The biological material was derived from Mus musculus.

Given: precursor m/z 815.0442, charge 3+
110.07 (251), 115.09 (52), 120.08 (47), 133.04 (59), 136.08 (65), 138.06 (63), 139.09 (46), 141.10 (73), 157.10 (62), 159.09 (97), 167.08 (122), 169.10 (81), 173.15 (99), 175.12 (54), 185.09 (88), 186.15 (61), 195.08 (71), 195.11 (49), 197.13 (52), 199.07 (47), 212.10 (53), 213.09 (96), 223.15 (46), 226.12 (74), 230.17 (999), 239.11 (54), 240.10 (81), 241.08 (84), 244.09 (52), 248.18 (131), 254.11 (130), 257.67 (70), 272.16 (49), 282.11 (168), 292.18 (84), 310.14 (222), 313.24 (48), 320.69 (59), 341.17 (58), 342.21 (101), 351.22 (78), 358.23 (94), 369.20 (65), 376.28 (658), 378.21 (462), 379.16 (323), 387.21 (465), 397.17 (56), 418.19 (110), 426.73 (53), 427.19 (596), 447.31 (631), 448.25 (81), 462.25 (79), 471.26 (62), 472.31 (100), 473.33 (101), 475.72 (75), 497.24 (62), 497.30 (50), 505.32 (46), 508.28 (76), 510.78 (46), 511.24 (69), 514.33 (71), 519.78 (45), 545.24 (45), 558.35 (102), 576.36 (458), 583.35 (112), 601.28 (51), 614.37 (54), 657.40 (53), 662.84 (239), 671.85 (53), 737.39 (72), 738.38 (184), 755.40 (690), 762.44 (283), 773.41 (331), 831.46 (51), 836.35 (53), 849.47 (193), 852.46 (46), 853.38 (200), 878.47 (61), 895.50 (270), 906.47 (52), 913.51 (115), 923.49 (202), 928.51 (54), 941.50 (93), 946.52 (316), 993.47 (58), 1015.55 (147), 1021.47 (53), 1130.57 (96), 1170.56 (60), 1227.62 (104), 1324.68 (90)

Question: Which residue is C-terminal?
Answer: Lysine [K].

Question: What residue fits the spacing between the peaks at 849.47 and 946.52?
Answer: Here the gap is 97.05, a match for proline (P) with its residue mass of 97.05.

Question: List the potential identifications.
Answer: (+229.16)-QRS(+79.97)GDPAPPDS(+79.97)PSWEAK(+229.16) (almost certain, 99%)

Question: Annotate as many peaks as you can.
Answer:
230.17  intact tag
755.40  b5-H3PO4
376.28  y1
447.31  y2
427.19  b5 2+
378.21  b5-H3PO4 2+
576.36  y3
946.52  y6
762.44  y4
662.84  y10-H3PO4 2+
310.14  internal PPD
923.49  b7-H3PO4
853.38  b5
849.47  y5
1015.55  y7-H3PO4
167.08  internal PS-H2O
583.35  b3-H3PO4
418.19  b5-H2O 2+
1227.62  y9-H3PO4
558.35  y3-H2O
159.09  imm W
213.09  internal DP
1130.57  y8-H3PO4
358.23  b1
1324.68  y10-H3PO4
185.09  internal PS
292.18  b3-H3PO4 2+
169.10  internal PA
462.25  b7-H3PO4 2+
508.28  y7-H3PO4 2+
475.72  b6 2+
141.10  internal PA-CO
514.33  b2
257.67  b2 2+
511.24  b7 2+
157.10  internal PS-CO
320.69  b4-H3PO4 2+
993.47  a7
341.17  b3 2+
928.51  y6-H2O
836.35  b5-NH3
1021.47  b7
426.73  b6-H3PO4 2+
831.46  y5-H2O
497.30  b2-NH3
195.11  internal PP
510.78  b8-H3PO4 2+
852.46  b6-H3PO4

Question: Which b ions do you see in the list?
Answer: b1, b2, b3, b5, b6 and b7.

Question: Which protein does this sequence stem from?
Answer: Splicing factor, arginine/serine-rich 19 (Scaf1, Q5U4C3), residues 508 to 524.